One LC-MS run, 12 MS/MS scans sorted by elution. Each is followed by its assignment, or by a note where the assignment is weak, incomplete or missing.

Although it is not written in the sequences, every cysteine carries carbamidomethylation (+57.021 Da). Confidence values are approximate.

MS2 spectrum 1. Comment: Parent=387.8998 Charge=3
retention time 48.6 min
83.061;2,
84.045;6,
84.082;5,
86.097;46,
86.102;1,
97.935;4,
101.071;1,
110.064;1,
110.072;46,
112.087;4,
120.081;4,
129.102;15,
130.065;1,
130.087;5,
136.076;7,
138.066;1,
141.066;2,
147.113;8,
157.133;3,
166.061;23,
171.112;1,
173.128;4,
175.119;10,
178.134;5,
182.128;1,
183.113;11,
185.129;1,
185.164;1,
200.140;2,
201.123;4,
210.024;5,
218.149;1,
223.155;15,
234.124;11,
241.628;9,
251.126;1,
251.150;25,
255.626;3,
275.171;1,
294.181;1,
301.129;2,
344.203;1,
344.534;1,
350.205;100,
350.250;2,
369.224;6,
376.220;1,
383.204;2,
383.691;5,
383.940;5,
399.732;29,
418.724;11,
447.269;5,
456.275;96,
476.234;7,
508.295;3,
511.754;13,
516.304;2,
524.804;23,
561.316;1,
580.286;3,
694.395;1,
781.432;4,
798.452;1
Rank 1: IHLSSVRPPR
Match probability: 99%
Calculated monoisotopic mass: 1160.6778 Da; From protein: Staphylococcal nuclease domain-containing protein 1 (NEMVEDRAFT_v1g183195, A7RXU0); Measured neutral mass: 1160.678 Da
Fragment matches: {"86.097": "immonium L/I", "110.072": "immonium H", "112.087": "immonium R-17", "173.128": "internal LS-28", "175.119": "y1", "183.113": "internal LS-18", "201.123": "internal LS", "223.155": "a2", "251.150": "b2", "350.205": "y9^3", "369.224": "y3", "399.732": "y7^2", "447.269": "y8-18^2", "456.275": "y8^2", "508.295": "y4-17", "524.804": "y9^2", "694.395": "y6-17", "781.432": "y7-17", "798.452": "y7"}

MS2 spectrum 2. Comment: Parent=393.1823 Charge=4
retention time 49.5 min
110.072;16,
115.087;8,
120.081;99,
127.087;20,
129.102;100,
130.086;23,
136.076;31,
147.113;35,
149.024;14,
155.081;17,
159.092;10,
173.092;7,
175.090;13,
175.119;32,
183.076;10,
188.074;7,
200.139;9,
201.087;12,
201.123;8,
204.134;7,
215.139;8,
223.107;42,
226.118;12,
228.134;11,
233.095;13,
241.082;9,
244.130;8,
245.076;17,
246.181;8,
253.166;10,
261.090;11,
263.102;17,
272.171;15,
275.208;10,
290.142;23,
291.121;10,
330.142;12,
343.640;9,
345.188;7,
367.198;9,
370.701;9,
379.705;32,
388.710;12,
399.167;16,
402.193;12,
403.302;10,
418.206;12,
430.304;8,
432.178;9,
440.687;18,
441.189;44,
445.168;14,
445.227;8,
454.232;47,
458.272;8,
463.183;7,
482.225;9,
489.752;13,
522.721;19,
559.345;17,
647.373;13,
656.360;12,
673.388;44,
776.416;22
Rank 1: EAFDEAMEEDKKK
Match probability: 99%
Calculated monoisotopic mass: 1568.7028 Da; From protein: Nuclear autoantigenic sperm protein (NEMVEDRAFT_v1g245662, A7SJG6); Measured neutral mass: 1568.700 Da
Fragment matches: {"120.081": "immonium F", "129.102": "y1-18", "130.086": "y1-17", "147.113": "y1", "173.092": "a2", "183.076": "b2-18", "201.087": "b2", "275.208": "y2", "330.142": "b3-18", "379.705": "y6-18^2", "388.710": "y6^2", "403.302": "y3", "445.168": "b4-18", "445.227": "y7-18^2", "454.232": "y7^2", "463.183": "b4", "489.752": "y8^2", "647.373": "y5", "776.416": "y6"}

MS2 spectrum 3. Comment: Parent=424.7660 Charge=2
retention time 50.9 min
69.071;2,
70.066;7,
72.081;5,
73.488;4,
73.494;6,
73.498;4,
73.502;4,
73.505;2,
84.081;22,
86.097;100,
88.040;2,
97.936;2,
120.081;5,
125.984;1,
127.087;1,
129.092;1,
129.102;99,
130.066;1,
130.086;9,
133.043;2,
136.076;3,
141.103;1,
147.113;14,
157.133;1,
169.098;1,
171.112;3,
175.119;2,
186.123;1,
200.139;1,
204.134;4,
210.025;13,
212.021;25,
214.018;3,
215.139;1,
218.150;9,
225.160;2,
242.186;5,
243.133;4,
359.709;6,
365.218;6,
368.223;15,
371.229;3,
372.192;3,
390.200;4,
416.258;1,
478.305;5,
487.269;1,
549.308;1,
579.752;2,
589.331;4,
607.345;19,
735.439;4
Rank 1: LKELFAK
Match probability: 99%
Calculated monoisotopic mass: 847.5167 Da; From protein: Thioredoxin (NEMVEDRAFT_v1g236543, A7RQN2); Measured neutral mass: 847.517 Da
Fragment matches: {"84.081": "immonium K-17", "86.097": "immonium L/I", "120.081": "immonium F", "129.102": "y1-18", "130.086": "y1-17", "147.113": "y1", "200.139": "y2-18", "215.139": "internal EL-28", "218.150": "y2", "225.160": "b2-17", "242.186": "b2", "243.133": "internal EL", "359.709": "y6-17^2", "365.218": "y3", "368.223": "y6^2", "371.229": "b3", "372.192": "internal ELF-18", "390.200": "internal ELF", "478.305": "y4", "589.331": "y5-18", "607.345": "y5", "735.439": "y6"}

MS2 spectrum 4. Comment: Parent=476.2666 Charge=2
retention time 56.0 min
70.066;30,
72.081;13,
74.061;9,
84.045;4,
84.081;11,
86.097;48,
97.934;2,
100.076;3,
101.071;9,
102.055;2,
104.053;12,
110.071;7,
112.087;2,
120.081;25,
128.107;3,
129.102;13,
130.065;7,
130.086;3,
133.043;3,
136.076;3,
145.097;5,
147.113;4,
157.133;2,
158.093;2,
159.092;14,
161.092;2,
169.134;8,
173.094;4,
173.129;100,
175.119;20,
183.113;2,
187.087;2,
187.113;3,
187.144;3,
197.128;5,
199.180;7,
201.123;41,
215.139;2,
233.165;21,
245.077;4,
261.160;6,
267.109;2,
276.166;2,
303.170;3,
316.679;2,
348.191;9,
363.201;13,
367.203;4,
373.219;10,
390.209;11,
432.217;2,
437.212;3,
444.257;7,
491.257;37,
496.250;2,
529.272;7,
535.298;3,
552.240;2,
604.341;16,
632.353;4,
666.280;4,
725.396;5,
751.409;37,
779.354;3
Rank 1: TVFITGASR
Match probability: 99%
Calculated monoisotopic mass: 950.5185 Da; From protein: Hydroxysteroid dehydrogenase-like protein 2 (NEMVEDRAFT_v1g184356, A7S138); Measured neutral mass: 950.519 Da
Fragment matches: {"72.081": "immonium V", "74.061": "a1", "86.097": "immonium L/I", "112.087": "immonium R-17", "120.081": "immonium F", "158.093": "y1-17", "173.129": "a2", "175.119": "y1", "183.113": "b2-18", "187.144": "internal IT-28", "197.128": "internal IT-18", "201.123": "b2", "215.139": "internal IT", "233.165": "internal FI-28", "261.160": "internal FI", "348.191": "b3", "367.203": "y7-18^2", "390.209": "y4", "491.257": "y5", "604.341": "y6", "751.409": "y7"}

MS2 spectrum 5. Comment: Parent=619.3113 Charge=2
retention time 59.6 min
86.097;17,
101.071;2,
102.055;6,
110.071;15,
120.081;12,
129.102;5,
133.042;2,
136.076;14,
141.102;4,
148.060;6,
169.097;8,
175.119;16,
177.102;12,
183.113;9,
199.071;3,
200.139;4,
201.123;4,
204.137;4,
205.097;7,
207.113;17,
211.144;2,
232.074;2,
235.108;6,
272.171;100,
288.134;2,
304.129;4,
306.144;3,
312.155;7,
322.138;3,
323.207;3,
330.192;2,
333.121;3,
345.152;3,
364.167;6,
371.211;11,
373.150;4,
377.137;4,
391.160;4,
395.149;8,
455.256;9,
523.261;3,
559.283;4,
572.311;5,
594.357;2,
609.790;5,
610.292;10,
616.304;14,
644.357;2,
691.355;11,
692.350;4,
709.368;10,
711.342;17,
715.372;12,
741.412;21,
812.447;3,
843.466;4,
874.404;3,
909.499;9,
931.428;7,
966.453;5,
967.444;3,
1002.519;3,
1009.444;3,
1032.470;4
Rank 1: CPHPLVFDPR
Match probability: 40%
Other possibilities: SFSSIVGPNGSGK via the M+1 peak [30%]
The evidence is split between these peptides.
Measured neutral mass: 1236.608 Da
Fragment matches (top candidate): {"86.097": "immonium L/I", "110.071": "immonium H", "120.081": "immonium F", "133.042": "a1", "175.119": "y1", "272.171": "y2", "377.137": "b3-18", "395.149": "b3", "572.311": "internal PLVFD", "616.304": "y5-17", "843.466": "y7", "966.453": "b8"}
Probable co-eluting peptide: GFTGYTSAYNR, 2+, precursor 618.79. Ions: b2 205.097, b3 306.144, y4 523.261, y5 610.292, y6 711.342, y7 874.404, y8 931.428, y9 1032.470

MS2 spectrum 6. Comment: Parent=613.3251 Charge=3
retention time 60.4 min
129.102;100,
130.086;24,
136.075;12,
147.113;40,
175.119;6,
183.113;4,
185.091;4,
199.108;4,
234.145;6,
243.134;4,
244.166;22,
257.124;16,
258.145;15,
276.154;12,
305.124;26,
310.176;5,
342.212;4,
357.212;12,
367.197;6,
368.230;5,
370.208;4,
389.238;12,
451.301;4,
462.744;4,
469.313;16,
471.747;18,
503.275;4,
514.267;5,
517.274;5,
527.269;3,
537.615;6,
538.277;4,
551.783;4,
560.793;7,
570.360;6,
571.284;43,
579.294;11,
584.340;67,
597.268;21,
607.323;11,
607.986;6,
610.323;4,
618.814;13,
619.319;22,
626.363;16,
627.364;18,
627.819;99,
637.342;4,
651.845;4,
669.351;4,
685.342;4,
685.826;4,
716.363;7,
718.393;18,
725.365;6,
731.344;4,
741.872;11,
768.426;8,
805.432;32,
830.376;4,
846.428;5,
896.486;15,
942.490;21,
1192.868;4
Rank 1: GGIKIDPSQHSVTELEK
Match probability: 99%
Calculated monoisotopic mass: 1836.9581 Da; From protein: Glutamate dehydrogenase (NEMVEDRAFT_v1g243194, A7S6F3); Measured neutral mass: 1836.953 Da
Fragment matches: {"129.102": "y1-18", "130.086": "y1-17", "147.113": "y1", "185.091": "internal PS", "243.134": "internal EL", "258.145": "y2-18", "276.154": "y2", "357.212": "internal KID", "389.238": "y3", "451.301": "b5-18", "462.744": "y8-18^2", "469.313": "b5", "471.747": "y8^2", "517.274": "b10^2", "527.269": "y9-17^2", "537.615": "y14^3", "551.783": "b11-18^2", "560.793": "b11^2", "579.294": "y10^2", "584.340": "b6", "607.323": "p-18^3", "610.323": "b12^2", "618.814": "y11-18^2", "619.319": "y5", "627.819": "y11^2", "651.845": "b13-18^2", "685.342": "y12^2", "716.363": "b14-18^2", "718.393": "y6", "725.365": "b14^2", "741.872": "y13^2", "768.426": "b8", "805.432": "y7", "846.428": "b16^2", "896.486": "b9", "942.490": "y8"}

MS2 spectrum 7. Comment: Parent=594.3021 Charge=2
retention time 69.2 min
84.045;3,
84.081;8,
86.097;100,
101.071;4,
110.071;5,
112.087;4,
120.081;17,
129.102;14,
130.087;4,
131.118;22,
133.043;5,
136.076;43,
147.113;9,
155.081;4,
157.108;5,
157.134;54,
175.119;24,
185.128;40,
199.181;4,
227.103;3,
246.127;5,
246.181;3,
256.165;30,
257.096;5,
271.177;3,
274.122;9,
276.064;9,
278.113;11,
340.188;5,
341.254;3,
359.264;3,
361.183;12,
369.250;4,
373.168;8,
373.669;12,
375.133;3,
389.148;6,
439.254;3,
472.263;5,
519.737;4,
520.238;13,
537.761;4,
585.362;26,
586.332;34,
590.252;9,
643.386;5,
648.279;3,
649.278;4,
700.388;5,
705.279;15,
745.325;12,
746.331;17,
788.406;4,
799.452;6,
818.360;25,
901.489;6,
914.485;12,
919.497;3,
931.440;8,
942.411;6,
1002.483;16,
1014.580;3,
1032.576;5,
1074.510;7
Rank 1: ICDVDPELVK
Match probability: 99%
Calculated monoisotopic mass: 1186.5904 Da; From protein: ADF-H domain-containing protein (NEMVEDRAFT_v1g174161, A7STG9); Measured neutral mass: 1186.590 Da
Fragment matches: {"84.045": "immonium E-18", "84.081": "immonium K-17", "86.097": "immonium L/I", "129.102": "y1-18", "130.087": "y1-17", "133.043": "immonium C(cam)", "147.113": "y1", "246.127": "a2", "246.181": "y2", "274.122": "b2", "340.188": "internal PEL", "341.254": "y3-18", "359.264": "y3", "375.133": "internal CDV", "389.148": "b3", "439.254": "internal PELV", "537.761": "y9^2", "585.362": "y5", "700.388": "y6", "799.452": "y7", "914.485": "y8", "1074.510": "y9"}

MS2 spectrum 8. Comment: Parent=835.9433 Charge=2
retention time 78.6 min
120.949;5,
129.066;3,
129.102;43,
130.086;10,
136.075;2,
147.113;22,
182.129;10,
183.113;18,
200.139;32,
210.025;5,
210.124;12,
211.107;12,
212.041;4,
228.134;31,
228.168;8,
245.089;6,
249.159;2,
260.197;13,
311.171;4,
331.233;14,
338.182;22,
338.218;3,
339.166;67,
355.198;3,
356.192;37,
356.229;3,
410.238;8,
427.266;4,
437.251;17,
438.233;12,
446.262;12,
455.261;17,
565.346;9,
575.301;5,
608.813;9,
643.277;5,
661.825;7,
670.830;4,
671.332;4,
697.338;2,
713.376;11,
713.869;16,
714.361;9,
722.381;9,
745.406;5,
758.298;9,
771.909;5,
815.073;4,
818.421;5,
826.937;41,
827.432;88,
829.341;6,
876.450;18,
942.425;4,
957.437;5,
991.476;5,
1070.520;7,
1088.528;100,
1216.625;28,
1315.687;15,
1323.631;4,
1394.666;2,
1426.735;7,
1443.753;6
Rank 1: QVQVKPDMGLEDALK
Match probability: 99%
Calculated monoisotopic mass: 1669.8709 Da; From protein: DJ-1/PfpI domain-containing protein (NEMVEDRAFT_v1g190290, A7SJ12); Measured neutral mass: 1669.872 Da
Fragment matches: {"129.102": "y1-18", "130.086": "y1-17", "147.113": "y1", "200.139": "a2", "210.124": "b2-18", "211.107": "b2-17", "228.134": "b2", "228.168": "internal VK", "260.197": "y2", "331.233": "y3", "338.182": "b3-18", "339.166": "b3-17", "356.192": "b3", "356.229": "internal QVK", "427.266": "a4", "437.251": "b4-18", "438.233": "b4-17", "446.262": "y4", "455.261": "b4", "565.346": "b5-18", "575.301": "y5", "608.813": "y11^2", "643.277": "internal PDMGLE", "661.825": "b12-18^2", "670.830": "b12^2", "671.332": "b12^2 iso1", "697.338": "b13-18^2", "713.376": "y13-18^2", "713.869": "y13-17^2", "722.381": "y13^2", "745.406": "y7", "771.909": "y14^2", "826.937": "p-18^2", "827.432": "p-17^2", "876.450": "y8", "991.476": "y9", "1070.520": "y10-18", "1088.528": "y10", "1216.625": "y11", "1315.687": "y12", "1323.631": "b12-17", "1394.666": "b13-17", "1426.735": "y13-17", "1443.753": "y13"}

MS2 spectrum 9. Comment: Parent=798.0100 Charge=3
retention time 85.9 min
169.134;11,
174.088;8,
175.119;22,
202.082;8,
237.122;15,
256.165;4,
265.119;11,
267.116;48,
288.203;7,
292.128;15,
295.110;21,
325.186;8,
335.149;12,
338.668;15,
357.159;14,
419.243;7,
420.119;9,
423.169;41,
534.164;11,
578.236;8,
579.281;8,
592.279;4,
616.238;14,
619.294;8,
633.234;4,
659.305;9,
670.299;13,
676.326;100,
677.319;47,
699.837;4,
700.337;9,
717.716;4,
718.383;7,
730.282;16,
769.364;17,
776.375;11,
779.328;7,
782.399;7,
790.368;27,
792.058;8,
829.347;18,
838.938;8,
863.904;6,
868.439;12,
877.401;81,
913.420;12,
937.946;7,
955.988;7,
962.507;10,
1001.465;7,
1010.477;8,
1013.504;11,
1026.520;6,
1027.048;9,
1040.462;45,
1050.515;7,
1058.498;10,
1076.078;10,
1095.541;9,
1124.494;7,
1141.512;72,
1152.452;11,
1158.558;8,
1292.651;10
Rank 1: MYQPVCGSDNVTYSNPCMLR
Match probability: 99%
Calculated monoisotopic mass: 2391.0116 Da; Measured neutral mass: 2391.008 Da
Fragment matches: {"174.088": "internal SN-28", "175.119": "y1", "202.082": "internal SN", "237.122": "internal TY-28", "265.119": "internal TY", "267.116": "a2", "288.203": "y2", "292.128": "internal YQ", "295.110": "b2", "325.186": "internal QPV", "338.668": "y5^2", "357.159": "internal PVC", "419.243": "y3", "420.119": "internal CGSD", "423.169": "b3", "579.281": "y4", "616.238": "internal PVCGSD", "619.294": "b5", "659.305": "y5-17", "676.326": "y5", "779.328": "b6", "790.368": "y6", "877.401": "y7", "1040.462": "y8", "1124.494": "y9-17", "1141.512": "y9", "1152.452": "b10"}

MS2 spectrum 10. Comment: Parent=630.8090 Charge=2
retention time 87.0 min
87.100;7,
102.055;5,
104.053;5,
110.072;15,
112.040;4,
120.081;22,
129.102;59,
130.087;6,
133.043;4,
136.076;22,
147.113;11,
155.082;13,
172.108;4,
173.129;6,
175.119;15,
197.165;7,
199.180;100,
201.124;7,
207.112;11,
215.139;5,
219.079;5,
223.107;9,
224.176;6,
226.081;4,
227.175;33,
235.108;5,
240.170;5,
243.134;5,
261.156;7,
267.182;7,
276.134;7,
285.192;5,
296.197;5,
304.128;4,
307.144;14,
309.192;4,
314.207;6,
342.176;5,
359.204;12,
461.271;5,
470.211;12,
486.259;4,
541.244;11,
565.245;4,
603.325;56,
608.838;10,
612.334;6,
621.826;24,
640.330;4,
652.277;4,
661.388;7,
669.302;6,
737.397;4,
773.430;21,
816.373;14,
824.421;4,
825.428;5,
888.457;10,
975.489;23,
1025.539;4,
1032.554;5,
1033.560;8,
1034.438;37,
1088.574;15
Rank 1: IISMFQAYCK
Match probability: 99%
Calculated monoisotopic mass: 1259.6043 Da; From protein: Myosin motor domain-containing protein (NEMVEDRAFT_v1g60683, A7RUF8); Measured neutral mass: 1259.603 Da
Fragment matches: {"104.053": "immonium M", "120.081": "immonium F", "129.102": "y1-18", "130.087": "y1-17", "133.043": "immonium C(cam)", "136.076": "immonium Y", "147.113": "y1", "199.180": "a2", "227.175": "b2", "296.197": "b3-18", "307.144": "y2", "314.207": "b3", "470.211": "y3", "541.244": "y4", "652.277": "y5-17", "669.302": "y5", "816.373": "y6", "1034.438": "y8"}

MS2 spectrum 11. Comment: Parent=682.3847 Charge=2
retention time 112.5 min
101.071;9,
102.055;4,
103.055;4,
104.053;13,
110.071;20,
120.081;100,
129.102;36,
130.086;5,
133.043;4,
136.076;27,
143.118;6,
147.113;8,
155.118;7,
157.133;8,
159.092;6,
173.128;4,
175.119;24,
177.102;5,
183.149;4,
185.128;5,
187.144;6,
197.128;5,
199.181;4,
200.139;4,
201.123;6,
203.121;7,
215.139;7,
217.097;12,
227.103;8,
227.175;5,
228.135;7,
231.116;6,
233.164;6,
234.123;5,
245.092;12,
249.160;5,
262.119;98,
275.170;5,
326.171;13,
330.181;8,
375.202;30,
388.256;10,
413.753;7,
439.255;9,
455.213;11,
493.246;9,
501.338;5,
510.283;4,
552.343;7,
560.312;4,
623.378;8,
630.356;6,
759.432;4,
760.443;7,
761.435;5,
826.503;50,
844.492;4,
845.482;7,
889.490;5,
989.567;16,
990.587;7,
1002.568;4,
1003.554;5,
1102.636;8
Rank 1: FNLYPEVILAGK
Match probability: 99%
Calculated monoisotopic mass: 1362.7547 Da; From protein: C-mannosyltransferase DPY19L1 (NEMVEDRAFT_v1g247236, A7ST13); Measured neutral mass: 1362.755 Da
Fragment matches: {"102.055": "immonium E", "120.081": "immonium F", "129.102": "y1-18", "130.086": "y1-17", "136.076": "immonium Y", "147.113": "y1", "157.133": "internal LA-28", "185.128": "internal LA", "199.181": "internal IL-28", "200.139": "internal NL-28", "227.103": "internal PE", "227.175": "internal IL", "228.135": "internal NL", "234.123": "a2", "245.092": "b2-17", "262.119": "b2", "275.170": "y3", "326.171": "internal PEV", "375.202": "b3", "388.256": "y4", "413.753": "y8^2", "439.255": "internal PEVI", "501.338": "y5", "623.378": "internal PEVILA", "826.503": "y8", "989.567": "y9"}

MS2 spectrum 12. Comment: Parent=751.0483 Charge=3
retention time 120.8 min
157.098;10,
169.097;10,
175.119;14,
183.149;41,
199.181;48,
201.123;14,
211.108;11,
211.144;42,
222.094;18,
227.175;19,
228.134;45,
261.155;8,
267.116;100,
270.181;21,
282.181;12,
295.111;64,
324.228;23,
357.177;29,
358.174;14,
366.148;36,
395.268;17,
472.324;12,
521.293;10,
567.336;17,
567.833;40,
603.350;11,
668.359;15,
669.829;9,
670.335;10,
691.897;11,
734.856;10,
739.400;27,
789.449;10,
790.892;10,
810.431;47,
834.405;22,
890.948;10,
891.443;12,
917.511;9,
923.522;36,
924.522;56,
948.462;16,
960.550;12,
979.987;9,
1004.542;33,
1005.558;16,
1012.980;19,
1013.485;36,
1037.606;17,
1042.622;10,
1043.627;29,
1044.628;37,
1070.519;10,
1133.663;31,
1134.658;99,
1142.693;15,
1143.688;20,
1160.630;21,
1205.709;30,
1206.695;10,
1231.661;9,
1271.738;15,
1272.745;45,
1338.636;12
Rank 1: LLEDLSLEGLQTFREDMNK
Match probability: 90%
Calculated monoisotopic mass: 2250.1202 Da; From protein: Uncharacterized protein (NEMVEDRAFT_v1g240013, A7RQP4); Measured neutral mass: 2250.123 Da
Fragment matches: {"199.181": "a2", "227.175": "b2", "261.155": "y2", "669.829": "y11^2", "670.335": "y11^2 iso1", "790.892": "y13^2", "834.405": "y14^2", "890.948": "y15^2", "891.443": "y15^2 iso1", "948.462": "y16^2", "1012.980": "y17^2", "1013.485": "y17^2 iso1", "1338.636": "y11"}

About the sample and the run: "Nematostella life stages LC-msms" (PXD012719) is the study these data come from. The sample was sourced from Nematostella vectensis. Digest: trypsin. Instrument: Q Exactive, HCD.